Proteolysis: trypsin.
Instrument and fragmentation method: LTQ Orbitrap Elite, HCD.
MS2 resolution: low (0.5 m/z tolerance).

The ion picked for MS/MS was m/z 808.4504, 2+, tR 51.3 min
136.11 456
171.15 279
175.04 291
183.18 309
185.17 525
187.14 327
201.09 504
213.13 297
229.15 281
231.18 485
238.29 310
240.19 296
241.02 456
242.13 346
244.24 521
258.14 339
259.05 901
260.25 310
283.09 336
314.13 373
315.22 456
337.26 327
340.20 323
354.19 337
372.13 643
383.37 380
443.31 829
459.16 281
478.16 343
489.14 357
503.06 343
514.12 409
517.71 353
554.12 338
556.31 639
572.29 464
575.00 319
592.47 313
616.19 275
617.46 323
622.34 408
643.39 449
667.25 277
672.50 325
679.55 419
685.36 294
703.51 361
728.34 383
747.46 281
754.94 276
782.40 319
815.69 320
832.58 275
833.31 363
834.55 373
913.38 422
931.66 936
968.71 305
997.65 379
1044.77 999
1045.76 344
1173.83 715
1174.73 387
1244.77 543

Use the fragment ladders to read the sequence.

The precursor at m/z 808.4504 with charge 2+ has a neutral mass of 1614.886 Da.

y-ion ladder, read starting at the C-terminus, from H2O plus a proton (19.018):
y2 244.24: +225.22 = possibly K/Q + P (order not shown)
y3 315.22: +70.98 = A
y5 556.31: +241.09 = possibly K/Q + L/I (order not shown)
y6 703.51: +147.20 = F
y7 832.58: +129.07 = E
y8 931.66: +99.08 = V
y9 1044.77: +113.11 = L/I
y10 1173.83: +129.06 = E
y11 1244.77: +70.94 = A
Subtracting the last y ion from MH+: 371.12 = residues left unassigned

The b series goes from the N-terminus, and its starting value is a proton (1.007):
b2 259.05: +258.04 = maybe E + E
b3 372.13: +113.08 = L/I
b5 572.29: +200.16 = possibly A + E, or C + P, or L/I + S, or T + V (order not shown)
b6 685.36: +113.07 = L/I
b8 913.38: +228.02 = possibly D + L/I, or E + V, or M + P, or N + N (order not shown)

Sequence with mass gaps: [258.04]LAELVEF[241.09]A[225.22]. Leu and Ile weigh the same, so both are written L.

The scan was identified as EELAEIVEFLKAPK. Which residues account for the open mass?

258.04: EE, 258.085 by calculation
241.09: LK, 241.179 by calculation
225.22: PK, 225.148 by calculation
Its calculated mass is 1614.887 Da, and the precursor gives 1614.886.

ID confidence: 0.99
Peak identities:
| m/z | ion |
|---|---|
| 231.18 | a2 |
| 241.02 | b2-H2O |
| 244.24 | y2 |
| 259.05 | b2 |
| 315.22 | y3 |
| 354.19 | b3-H2O |
| 372.13 | b3 |
| 443.31 | y4 or b4 |
| 556.31 | y5 |
| 572.29 | b5 |
| 667.25 | b6-H2O |
| 679.55 | y12^2 |
| 685.36 | b6 |
| 703.51 | y6 |
| 832.58 | y7 |
| 913.38 | b8 |
| 931.66 | y8 |
| 1044.77 | y9 |
| 1045.76 | y9 iso1 |
| 1173.83 | y10 |
| 1174.73 | y10 iso1 |
| 1244.77 | y11 |